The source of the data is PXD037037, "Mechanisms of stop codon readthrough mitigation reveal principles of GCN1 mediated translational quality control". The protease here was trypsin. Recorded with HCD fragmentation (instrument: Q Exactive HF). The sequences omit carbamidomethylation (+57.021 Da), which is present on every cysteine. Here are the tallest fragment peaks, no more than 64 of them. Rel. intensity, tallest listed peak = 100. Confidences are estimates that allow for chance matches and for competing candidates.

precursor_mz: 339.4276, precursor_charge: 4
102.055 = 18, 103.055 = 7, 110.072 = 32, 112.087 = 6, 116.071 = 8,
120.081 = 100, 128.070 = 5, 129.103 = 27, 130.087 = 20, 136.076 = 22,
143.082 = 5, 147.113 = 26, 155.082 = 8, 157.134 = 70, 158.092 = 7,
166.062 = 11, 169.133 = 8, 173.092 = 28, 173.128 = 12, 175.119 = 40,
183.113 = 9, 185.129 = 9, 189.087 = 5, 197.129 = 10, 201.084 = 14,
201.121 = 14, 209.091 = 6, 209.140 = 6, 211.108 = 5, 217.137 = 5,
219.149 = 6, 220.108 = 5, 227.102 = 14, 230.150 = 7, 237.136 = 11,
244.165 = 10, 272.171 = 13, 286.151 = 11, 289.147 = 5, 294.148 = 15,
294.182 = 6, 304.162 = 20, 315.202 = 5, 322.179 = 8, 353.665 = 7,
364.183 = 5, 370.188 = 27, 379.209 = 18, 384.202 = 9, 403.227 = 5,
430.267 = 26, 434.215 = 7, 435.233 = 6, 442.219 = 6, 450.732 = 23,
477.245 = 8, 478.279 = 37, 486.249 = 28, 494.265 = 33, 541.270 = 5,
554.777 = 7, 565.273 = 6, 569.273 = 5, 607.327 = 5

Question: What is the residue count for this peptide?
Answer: Residues: 11.

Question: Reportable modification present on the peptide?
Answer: No modifications to list.

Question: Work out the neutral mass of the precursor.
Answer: The calculation (m/z − 1.00728) × 4 returns 1353.681 Da.

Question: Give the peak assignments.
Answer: y1 +R at 175.119 | y2 +E at 304.162 | y3 +V at 403.227 | y7++ at 450.732 | y8++ +A at 486.249 | y9++ +H at 554.777 | y9+++ at 370.188 | b3 +FVH at 384.202 | y1-NH3 at 158.092 | y2-H2O at 286.151 | y7-NH3++ at 442.219 | y8-H2O++ at 477.245 | a2 at 219.149 | immonium E at 102.055 | immonium H at 110.072 | immonium R-NH3 at 112.087 | immonium F at 120.081

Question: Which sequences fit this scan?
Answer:
1. FVHAPRDEVER (99%)

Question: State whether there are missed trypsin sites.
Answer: Cleavage did not occur after R6; the total is 1.